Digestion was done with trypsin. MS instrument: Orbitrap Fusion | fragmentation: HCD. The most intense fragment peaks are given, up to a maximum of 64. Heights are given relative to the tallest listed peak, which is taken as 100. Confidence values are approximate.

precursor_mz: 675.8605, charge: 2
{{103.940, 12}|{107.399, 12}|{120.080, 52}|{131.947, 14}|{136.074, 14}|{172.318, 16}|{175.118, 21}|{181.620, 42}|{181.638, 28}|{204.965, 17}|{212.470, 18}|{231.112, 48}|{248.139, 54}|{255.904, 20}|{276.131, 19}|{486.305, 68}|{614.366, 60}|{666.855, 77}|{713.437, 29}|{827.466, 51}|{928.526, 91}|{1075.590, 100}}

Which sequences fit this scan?
QFFTNVQPTIR (prob. 99%)

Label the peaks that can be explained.
120.080	imm. F
175.118	y1
248.139	a2
276.131	b2
486.305	y4
614.366	y5
666.855	parent-18(2+)
713.437	y6
827.466	y7
928.526	y8
1075.590	y9

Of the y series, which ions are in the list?
y1, y4, y5, y6, y7, y8 and y9.

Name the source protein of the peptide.
Polypyrimidine tract-binding protein homolog 3 (At1g43190, Q6ICX4), residues 59 to 69; it is shared, with other genes numbering 4.

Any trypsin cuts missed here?
No missed cleavages.